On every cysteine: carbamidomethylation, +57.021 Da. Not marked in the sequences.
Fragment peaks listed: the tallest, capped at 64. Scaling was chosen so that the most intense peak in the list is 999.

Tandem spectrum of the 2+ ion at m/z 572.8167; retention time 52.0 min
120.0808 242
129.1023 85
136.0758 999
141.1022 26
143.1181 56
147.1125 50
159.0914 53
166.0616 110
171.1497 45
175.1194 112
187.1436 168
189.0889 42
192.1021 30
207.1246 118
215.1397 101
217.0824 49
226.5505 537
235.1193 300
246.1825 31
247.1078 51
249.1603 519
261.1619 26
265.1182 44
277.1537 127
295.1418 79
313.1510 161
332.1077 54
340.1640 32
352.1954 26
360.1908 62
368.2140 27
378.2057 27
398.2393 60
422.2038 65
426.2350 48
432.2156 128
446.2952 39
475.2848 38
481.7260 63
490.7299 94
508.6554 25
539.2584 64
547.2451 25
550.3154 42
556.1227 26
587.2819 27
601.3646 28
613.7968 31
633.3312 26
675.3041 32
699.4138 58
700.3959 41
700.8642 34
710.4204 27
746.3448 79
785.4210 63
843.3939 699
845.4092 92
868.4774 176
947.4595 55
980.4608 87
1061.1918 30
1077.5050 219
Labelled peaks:
- y1 +K, 147.1125
- y2 +V, 246.1825
- y4 +SI, 446.2952
- y6 +YT, 710.4204
- y8 +SA, 868.4774
- b2 +YL, 277.1537
- y1-H2O, 129.1023
- y8-NH3++, 426.2350
- a2, 249.1603
- Y immonium, 136.0758
Peptide matches:
1. YLSAYTSIVK, 95%
Formula: C54H85N11O16
Calculated monoisotopic mass: 1143.6176 Da
Explained intensity: 30%
Bonds covered: 5 of 9
Measured neutral mass: 1143.619 Da
Likely also present: LYTLFPHPAQDAGER [z=3] - y1 175.1194, y5 547.2451, y6 675.3041, y7 746.3448, y8 843.3939, y10 1077.5050

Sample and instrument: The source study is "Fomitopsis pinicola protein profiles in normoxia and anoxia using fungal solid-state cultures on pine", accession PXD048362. Organism of origin: Fomitopsis pinicola. The proteins underwent trypsin digestion. Note that the instrument was Orbitrap Exploris 480.